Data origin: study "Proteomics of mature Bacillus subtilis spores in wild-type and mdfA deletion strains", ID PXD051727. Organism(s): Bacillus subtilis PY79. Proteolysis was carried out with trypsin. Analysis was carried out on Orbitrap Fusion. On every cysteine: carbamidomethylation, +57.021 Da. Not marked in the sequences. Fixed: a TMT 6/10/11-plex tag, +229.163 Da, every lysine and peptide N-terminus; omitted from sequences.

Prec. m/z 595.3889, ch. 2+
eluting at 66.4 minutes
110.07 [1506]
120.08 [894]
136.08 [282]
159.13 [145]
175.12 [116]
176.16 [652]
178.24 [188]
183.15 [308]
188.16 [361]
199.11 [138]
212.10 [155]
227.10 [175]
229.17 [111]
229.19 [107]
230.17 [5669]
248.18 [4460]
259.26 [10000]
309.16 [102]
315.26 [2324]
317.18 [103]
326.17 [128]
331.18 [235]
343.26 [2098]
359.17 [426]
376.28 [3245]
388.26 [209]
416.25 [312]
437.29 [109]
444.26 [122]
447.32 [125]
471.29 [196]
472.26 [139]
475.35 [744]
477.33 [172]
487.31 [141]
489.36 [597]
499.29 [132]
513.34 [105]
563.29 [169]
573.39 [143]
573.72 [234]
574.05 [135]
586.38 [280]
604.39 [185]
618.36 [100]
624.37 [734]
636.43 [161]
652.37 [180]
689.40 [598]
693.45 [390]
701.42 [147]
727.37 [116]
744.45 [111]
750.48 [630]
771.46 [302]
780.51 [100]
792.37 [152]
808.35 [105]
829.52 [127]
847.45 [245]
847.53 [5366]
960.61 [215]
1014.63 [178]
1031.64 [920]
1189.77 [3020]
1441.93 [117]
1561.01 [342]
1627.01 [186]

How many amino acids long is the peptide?
It has 7 residues.

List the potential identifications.
IPGGFIK (99%)

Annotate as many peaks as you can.
120.08 F immonium
212.10 int(PGG)
230.17 whole tag
315.26 a1
343.26 b1
359.17 int(PGGF)
376.28 y1
472.26 int(PGGFI)
489.36 y2
636.43 y3
693.45 y4
701.42 b5
750.48 y5
847.53 y6
1189.77 parent